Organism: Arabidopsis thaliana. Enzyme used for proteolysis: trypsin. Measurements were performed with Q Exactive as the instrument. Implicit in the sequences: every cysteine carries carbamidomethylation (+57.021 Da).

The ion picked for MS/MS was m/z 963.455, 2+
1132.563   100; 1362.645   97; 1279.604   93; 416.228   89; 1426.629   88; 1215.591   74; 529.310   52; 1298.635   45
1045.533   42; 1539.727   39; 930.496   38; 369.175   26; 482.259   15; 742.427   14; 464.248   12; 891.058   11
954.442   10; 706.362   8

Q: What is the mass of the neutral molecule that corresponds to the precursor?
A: M = (m/z − 1.00728) × 2 = 1924.895 Da.

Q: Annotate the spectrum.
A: y4 = 416.228, y5 +L = 529.310, y7 +NV = 742.427, y9 +ST = 930.496, y10 +D = 1045.533, y11 +S = 1132.563, y12 +M(+15.99) = 1279.604, y13 +M(+15.99) = 1426.629, y14 +L = 1539.727, y13-CH4SO = 1362.645, b4-H2O = 369.175, b5-H2O = 482.259, prec-H2O 2+ = 954.442

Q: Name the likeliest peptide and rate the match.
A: EGVTLM(+15.99)M(+15.99)SDSTNVLSPGR, probability 0.99

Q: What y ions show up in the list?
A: y4, y5, y7, y9, y10, y11, y12, y13 and y14.

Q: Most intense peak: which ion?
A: Ion y11 is the peak at m/z 1132.563: the last 11 residues (SDSTNVLSPGR), charge 1+.

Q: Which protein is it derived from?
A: Ribonuclease J (RNJ, Q84W56), residues 291 to 308 (other genes whose proteins hold it: 1).

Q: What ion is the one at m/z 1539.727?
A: That's y14 at m/z 1539.727, in other words the last 14 residues (LMMSDSTNVLSPGR), charge 1+.